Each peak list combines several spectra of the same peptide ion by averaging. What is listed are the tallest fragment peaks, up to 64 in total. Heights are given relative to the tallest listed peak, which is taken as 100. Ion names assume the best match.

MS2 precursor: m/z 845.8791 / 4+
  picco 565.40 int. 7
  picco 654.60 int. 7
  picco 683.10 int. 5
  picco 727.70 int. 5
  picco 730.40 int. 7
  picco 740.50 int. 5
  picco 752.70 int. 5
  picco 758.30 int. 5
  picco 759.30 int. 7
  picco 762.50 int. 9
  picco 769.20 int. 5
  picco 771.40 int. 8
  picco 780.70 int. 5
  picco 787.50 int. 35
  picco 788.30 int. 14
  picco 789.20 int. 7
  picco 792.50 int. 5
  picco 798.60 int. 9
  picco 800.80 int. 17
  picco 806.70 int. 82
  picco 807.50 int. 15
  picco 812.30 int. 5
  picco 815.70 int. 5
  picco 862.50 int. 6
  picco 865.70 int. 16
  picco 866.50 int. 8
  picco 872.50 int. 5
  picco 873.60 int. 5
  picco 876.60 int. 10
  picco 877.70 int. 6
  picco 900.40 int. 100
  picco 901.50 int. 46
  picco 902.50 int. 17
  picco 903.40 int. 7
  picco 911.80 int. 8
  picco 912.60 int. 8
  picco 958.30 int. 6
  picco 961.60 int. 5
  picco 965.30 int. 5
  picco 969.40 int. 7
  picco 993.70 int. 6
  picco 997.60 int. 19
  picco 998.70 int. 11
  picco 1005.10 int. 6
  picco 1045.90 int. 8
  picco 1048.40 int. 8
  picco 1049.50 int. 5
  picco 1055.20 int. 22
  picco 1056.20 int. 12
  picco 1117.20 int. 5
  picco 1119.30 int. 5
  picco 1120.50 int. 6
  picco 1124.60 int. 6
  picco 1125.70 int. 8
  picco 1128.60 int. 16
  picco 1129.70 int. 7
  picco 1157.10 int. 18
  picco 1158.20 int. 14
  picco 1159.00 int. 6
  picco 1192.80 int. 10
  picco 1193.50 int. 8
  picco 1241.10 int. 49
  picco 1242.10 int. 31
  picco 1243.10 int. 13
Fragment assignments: [(862.50, "y8"), (1048.40, "y9"), (762.50, "y14^2+"), (876.60, "y16^2+"), (1055.20, "y20^2+"), (1128.60, "y21^2+"), (1157.10, "y22^2+"), (1192.80, "y23^2+"), (1241.10, "y24^2+"), (865.70, "y25^3+"), (787.50, "b8"), (900.40, "b9"), (1125.70, "b12"), (815.70, "b17^2+"), (565.40, "b6-18"), (806.70, "b17-18^2+"), (997.60, "b10 or y19^2+"), (901.50, "b9 isotope"), (1049.50, "y9 isotope")]
Candidate sequences:
1) AHEGSTGFIPAGM[Oxidation]DGNAEVIGAYAWAHEM[Oxidation]SSGK: 0.98
Formula: C145H214N40O50S2 | Protein match: Phosphopentomutase (deoB, P0A6K6) | Location: 64-96 | Residues the ladder does not order: A1-F8, D14-A17, E18-V19, I20-A24, A26-K33

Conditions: Derived from Escherichia coli. Fragmentation: CID. Expect fragment mass errors of up to 0.5 m/z.